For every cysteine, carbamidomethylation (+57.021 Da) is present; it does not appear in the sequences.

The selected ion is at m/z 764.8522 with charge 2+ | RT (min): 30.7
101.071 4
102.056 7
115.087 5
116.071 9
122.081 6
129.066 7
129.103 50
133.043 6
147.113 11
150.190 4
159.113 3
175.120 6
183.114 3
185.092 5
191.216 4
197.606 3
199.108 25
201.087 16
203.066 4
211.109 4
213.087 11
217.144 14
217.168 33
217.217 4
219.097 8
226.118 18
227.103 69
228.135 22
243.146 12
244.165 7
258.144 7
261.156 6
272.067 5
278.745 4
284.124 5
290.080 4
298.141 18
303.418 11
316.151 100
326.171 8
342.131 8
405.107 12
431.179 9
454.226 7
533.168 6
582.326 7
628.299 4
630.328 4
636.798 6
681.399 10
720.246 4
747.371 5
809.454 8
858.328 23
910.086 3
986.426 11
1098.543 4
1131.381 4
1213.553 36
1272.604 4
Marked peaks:
y2 219.097
y3 316.151
y4 431.179
y6 720.246
b2 228.135
b5 582.326
b6 681.399
b7 809.454
b10 1213.553
y2-H2O 201.087
y3-H2O 298.141
b2-NH3 211.109
int(PEV) 326.171
int(EDP) 342.131
int(CED) 405.107
int(QCED) 533.168
imm(Q) 101.071
imm(E) 102.056
imm(C(cam)) 133.043
Candidates, best first:
* INKPEVQCEDPEA (prob. 0.99)
Mods: only the fixed ones | Monoisotopic mass: 1527.6875 Da | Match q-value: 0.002 | Protein's organism: Mus musculus | Measured neutral mass: 1527.690 Da | Specificity: one end was not made by the enzyme | Order not fixed by the main ion series: I1-N2, K3-E5, C8-E9, E12-A13

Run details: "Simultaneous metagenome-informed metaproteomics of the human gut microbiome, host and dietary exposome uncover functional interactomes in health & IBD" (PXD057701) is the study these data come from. The study's record names Homo sapiens and Mus musculus. Digested with trypsin. Acquired with HCD fragmentation.